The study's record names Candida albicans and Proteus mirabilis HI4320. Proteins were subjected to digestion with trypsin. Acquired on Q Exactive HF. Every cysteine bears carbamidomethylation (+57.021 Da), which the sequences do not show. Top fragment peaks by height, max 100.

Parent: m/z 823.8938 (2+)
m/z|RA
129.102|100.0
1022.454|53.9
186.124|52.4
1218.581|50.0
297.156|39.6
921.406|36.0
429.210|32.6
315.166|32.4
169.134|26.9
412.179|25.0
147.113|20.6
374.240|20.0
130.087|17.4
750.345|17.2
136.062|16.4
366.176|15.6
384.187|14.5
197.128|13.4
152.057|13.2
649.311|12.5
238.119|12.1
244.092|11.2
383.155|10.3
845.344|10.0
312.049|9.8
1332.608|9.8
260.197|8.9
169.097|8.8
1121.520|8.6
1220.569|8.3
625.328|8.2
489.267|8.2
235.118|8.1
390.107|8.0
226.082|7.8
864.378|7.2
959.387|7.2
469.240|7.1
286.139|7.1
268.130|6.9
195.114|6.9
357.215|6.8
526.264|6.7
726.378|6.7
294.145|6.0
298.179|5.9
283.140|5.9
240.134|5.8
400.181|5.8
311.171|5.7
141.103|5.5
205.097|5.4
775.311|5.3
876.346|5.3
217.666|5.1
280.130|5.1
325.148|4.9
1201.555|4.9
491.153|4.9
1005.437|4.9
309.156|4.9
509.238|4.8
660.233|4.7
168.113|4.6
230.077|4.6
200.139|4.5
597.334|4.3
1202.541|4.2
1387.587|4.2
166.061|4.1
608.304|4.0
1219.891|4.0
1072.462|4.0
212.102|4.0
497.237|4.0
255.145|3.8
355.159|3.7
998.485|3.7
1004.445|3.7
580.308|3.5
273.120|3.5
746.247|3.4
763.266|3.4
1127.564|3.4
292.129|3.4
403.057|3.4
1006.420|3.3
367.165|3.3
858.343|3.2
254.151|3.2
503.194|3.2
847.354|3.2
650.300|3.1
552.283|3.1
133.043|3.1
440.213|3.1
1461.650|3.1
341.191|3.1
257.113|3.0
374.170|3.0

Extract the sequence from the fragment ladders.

The uncharged mass of the precursor at m/z 823.8938 (2+) is 1645.773 Da.

y fragments, read from the C-terminus, starting with one water and one proton (19.018):
y1 147.113: +128.095 = K
y2 260.197: +113.084 = L/I
y3 374.240: +114.043 = N
y4 489.267: +115.027 = D
y6 750.345: +261.078 = maybe C(+57.02) + T, or M(+15.99) + N; order not shown
y7 864.378: +114.033 = N
y8 921.406: +57.028 = G
y9 1022.454: +101.048 = T
y10 1121.520: +99.066 = V
y11 1218.581: +97.061 = P
y12 1332.608: +114.027 = N
y13 1461.650: +129.042 = E
How far from the last y ion to MH+? 185.13 = maybe G + K; order not shown

b ladder, read from the N-terminal end, beginning with a proton (1.007):
b2 186.124: +185.117 = maybe G + K; order not shown
b3 315.166: +129.042 = E
b4 429.210: +114.044 = N
b5 526.264: +97.054 = P
b6 625.328: +99.064 = V
b7 726.378: +101.050 = T
b? 998.485: +272.107 = a gap of unknown composition
b? 1387.587: +389.102 = a gap of unknown composition
Final b -> MH+ less water: 241.18 = maybe K + L/I; order not shown

The complement of y 750.345 lies 101.04 from b 998.485: T
The complement of y 489.267 lies 160.04 from b 998.485: C(+57.02)

Result: [gap 185.117]ENPVTGNTCDNLK, incomplete where a mass is shown. L = Leu or Ile.

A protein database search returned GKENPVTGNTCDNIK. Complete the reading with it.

GK accounts for the 185.117 gap (calc. 185.116).
Calculated mass 1645.773 Da; observed 1645.773 Da.

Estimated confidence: 99%
Assigned peaks: {"y1-H2O": 129.102, "y1-NH3": 130.087, "imm. C(cam)": 133.043, "y1": 147.113, "b2-H2O": 168.113, "b2-NH3": 169.097, "internal-PV-CO": 169.134, "b2": 186.124, "internal-PV": 197.128, "internal-NP": 212.102, "internal-EN-H2O": 226.082, "internal-DN": 230.077, "internal-EN": 244.092, "y2": 260.197, "internal-TGN": 273.120, "b3-H2O": 297.156, "internal-PVT": 298.179, "internal-NPV": 311.171, "b3": 315.166, "y3-NH3": 357.215, "internal-TGNT": 374.170, "y3": 374.240, "internal-CDN": 390.107, "b4-NH3": 412.179, "b4": 429.210, "b9-H2O(2+)": 440.213, "internal-KENP": 469.240, "y4": 489.267, "internal-NTCD": 491.153, "internal-CDNI": 503.194, "b5-NH3": 509.238, "b5": 526.264, "a6": 597.334, "b6-NH3": 608.304, "b6": 625.328, "b7": 726.378, "y6": 750.345, "y7-NH3": 847.354, "y7": 864.378, "y8": 921.406, "b10": 998.485, "y9-H2O": 1004.445, "y9-NH3": 1005.437, "y9": 1022.454, "y10": 1121.520, "y11-NH3": 1201.555, "y11": 1218.581, "y12": 1332.608, "b13": 1387.587, "y13": 1461.650}